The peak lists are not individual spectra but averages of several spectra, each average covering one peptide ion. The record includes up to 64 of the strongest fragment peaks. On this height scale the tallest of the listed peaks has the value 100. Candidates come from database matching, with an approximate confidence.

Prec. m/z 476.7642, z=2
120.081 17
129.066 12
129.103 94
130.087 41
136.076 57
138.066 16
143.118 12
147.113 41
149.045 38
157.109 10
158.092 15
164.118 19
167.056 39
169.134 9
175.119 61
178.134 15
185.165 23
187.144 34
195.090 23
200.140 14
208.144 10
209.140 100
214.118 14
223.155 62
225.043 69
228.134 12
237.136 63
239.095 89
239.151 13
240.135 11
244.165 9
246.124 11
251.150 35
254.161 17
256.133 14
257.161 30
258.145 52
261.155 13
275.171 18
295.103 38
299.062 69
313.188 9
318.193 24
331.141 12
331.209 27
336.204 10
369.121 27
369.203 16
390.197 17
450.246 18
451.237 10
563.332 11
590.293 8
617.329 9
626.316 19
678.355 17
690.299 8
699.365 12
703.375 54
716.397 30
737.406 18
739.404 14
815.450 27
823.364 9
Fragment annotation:
a2: 209.140
y1-H2O: 129.103
b2: 237.136
y2-NH3: 258.145
y1-NH3: 130.087
y1: 147.113
y2-H2O: 257.161
y6: 716.397
y7: 815.450
b3-H2O: 318.193
y2: 275.171
b4: 450.246
y3: 390.197
b6: 678.355
y6-NH3: 699.365
b5: 563.332
b3: 336.204
VVN internal: 313.188
y5: 617.329
Suggested sequence: HVVNIDQK, 99%
Elemental formula: C41H69N13O13
Calculated monoisotopic mass: 951.5138 Da
Share of listed intensity explained: 36%

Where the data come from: Derived from Escherichia coli. Tandem mass spectra were obtained by HCD.